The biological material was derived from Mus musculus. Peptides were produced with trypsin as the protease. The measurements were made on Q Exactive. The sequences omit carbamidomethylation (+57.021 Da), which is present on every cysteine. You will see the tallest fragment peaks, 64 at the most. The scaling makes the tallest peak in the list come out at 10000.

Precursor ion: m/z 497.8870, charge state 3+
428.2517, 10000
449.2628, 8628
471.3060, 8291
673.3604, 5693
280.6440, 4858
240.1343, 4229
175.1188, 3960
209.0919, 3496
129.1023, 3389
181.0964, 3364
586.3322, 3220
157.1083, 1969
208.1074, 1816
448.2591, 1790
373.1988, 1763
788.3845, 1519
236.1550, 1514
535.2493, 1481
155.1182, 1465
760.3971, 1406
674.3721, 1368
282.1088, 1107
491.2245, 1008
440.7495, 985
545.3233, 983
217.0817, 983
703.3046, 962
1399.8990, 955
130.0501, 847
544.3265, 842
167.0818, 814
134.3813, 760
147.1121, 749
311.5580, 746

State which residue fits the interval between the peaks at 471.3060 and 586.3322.
The gap comes to 115.0262. The residue that fits is aspartate (D), residue mass 115.0269.

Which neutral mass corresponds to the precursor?
Evaluating 3 × (m/z − 1.00728) gives 1490.639 Da.

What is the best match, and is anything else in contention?
QPVDS[+79.9663]PDSDARPK, 0.99

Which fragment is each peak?
129.1023: y(1)-H2O; 147.1121: y(1); 208.1074: b(2)-H2O; 209.0919: b(2)-NH3; 236.1550: y(4) 2+; 471.3060: y(4); 535.2493: y(10)-H3PO4 2+; 586.3322: y(5); 673.3604: y(6); 788.3845: y(7)

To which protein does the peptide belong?
Ras-related protein Rab-44 (Rab44, Q8CB87), residues 465 to 477.

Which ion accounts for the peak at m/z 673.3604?
The peak at m/z 673.3604 is assigned to y(6), which represents the last 6 residues (SDARPK), charge 1+.

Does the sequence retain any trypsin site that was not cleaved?
Zero.